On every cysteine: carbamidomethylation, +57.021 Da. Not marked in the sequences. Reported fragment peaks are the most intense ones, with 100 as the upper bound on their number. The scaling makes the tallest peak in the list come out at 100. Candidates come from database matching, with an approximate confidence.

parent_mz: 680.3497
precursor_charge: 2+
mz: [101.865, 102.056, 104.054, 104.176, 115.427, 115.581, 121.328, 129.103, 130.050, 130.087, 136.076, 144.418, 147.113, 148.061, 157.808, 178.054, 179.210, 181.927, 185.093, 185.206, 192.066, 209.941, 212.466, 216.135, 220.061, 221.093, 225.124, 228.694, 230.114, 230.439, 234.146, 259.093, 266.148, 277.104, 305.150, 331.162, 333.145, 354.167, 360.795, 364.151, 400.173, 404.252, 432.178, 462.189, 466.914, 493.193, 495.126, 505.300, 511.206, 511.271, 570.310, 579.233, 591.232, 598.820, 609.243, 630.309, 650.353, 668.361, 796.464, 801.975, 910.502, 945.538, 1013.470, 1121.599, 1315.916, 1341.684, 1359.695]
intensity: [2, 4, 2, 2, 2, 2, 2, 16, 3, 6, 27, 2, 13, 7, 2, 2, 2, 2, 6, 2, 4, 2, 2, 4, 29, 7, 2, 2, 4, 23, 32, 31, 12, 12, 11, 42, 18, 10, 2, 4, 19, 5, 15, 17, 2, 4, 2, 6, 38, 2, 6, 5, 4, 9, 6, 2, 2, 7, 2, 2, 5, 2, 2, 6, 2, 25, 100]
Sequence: YGTQNKYTGLSK, probability 99%
Modifications: none; Chemical formula: C60H94N16O20; Theoretical neutral mass: 1358.6830 Da; Error: +1.3 ppm; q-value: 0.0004
Peak assignments:
- y1-H2O, 129.10
- y1-NH3, 130.09
- imm Y, 136.08
- y1, 147.11
- y2-H2O, 216.14
- b2, 221.09
- y2, 234.15
- y4, 404.25
- y5, 505.30
- y9-NH3²⁺, 511.27
- y10²⁺, 570.31
- y11²⁺, 598.82
- y6-H2O, 650.35
- y6, 668.36
- y7, 796.46
- y8, 910.50
- b9, 1013.47
- y10-H2O, 1121.60
- prec, 1359.70

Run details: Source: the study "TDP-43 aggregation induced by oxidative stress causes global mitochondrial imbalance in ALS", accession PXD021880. Organism(s): Mus musculus. Digestion enzyme: trypsin. Measurements were performed with Q Exactive HF as the instrument. Fragment peaks have been charge-reduced to 1+ wherever their charge could be determined.